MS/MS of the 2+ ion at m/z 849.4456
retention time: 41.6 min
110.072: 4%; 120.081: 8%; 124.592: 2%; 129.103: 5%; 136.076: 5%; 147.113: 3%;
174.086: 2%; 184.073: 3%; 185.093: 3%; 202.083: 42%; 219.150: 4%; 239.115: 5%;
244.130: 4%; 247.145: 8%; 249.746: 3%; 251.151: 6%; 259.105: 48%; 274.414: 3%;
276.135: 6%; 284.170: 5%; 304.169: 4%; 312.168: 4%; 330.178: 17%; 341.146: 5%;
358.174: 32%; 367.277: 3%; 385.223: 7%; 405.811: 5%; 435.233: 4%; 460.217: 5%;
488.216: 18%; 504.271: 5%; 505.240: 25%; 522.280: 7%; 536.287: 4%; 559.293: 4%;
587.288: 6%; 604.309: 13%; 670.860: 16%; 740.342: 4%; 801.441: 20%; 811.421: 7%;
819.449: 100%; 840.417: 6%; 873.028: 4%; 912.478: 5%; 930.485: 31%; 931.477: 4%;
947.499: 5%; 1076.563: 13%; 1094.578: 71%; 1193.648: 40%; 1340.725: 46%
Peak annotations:
147.11,y1 +K
284.17,y2 +H
385.22,y3 +T
522.28,y4 +H
819.45,y7 +PSL
947.50,y8 +Q
1094.58,y9 +F
1193.65,y10 +V
1340.73,y11 +F
670.86,y11++
202.08,b2 +NS
259.11,b3 +G
358.17,b4 +V
505.24,b5 +F
604.31,b6 +V
129.10,y1-H2O
504.27,y4-H2O
801.44,y7-H2O
930.49,y8-NH3
1076.56,y9-H2O
184.07,b2-H2O
341.15,b4-NH3
488.22,b5-NH3
587.29,b6-NH3
174.09,a2
330.18,a4
185.09,internal-PS
219.15,internal-VF-CO
239.12,internal-HT
244.13,internal-SGV
247.15,internal-VF
251.15,internal-LH
276.14,internal-FQ
304.17,internal-GVF
460.22,internal-FQPS
536.29,internal-PSLHT
110.07,imm(H)
120.08,imm(F)
ID: NSGVFVFQPSLHTHK - 0.99
Elemental formula: C78H116N22O21
Precursor mass error: +4.8 ppm
Matched intensity: 91%
Protein: Glycogenin-2 (GYG2, O15488)
Residues: 166-180
Neutral mass: 1696.877 Da
Residues whose order the peaks leave open: N1-S2, P9-L11

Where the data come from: In terms of species, the sample is from Homo sapiens. The fragments were produced by HCD.